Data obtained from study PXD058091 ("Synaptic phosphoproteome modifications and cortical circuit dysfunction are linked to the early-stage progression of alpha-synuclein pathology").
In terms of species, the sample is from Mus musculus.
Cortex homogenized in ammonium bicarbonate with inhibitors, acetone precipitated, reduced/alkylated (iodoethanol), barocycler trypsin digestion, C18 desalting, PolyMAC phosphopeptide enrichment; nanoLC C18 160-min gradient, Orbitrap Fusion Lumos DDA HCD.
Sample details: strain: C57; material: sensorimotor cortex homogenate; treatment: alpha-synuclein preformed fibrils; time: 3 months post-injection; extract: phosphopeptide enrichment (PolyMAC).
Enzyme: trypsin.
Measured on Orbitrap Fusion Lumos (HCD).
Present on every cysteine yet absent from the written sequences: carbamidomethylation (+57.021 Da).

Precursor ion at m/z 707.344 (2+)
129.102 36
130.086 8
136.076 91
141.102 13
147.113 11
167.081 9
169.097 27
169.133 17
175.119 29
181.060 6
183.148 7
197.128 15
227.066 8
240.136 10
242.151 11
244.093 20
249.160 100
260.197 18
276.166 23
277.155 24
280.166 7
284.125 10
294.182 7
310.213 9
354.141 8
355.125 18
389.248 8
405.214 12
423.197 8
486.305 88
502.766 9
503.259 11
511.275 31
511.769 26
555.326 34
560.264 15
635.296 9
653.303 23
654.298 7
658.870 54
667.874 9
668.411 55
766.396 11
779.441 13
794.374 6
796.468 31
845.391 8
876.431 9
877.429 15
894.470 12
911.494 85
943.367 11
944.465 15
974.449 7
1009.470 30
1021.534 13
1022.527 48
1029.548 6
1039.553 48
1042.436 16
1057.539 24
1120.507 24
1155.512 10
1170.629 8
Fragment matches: 175.119 = y1 +R; 276.166 = y2 +T; 389.248 = y3 +L; 486.305 = y4 +P; 653.303 = y5 +S[Phospho]; 766.396 = y6 +L; 1009.470 = y8 +DQ; 277.155 = b2 +YL; 405.214 = b3 +Q; 555.326 = y5-H3PO4; 635.296 = y5-H2O; 668.411 = y6-H3PO4; 796.468 = y7-H3PO4; 876.431 = y7-H2O; 877.429 = y7-NH3; 911.494 = y8-H3PO4; 1039.553 = y9-H3PO4; 560.264 = y9-H2O^2; 1120.507 = b9-H2O; 249.160 = a2; 242.151 = internal LQ; 244.093 = internal QD; 136.076 = imm(Y)
Likeliest peptide: YLQDQLS[Phospho]PLTR
Probability: 99%
Modified residues: phosphorylation on S7 | Share of listed intensity explained: 57% | Backbone bonds with an ion: 8 of 10 | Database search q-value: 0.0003 | Taxon: Mus musculus | Neutral mass: 1412.673 Da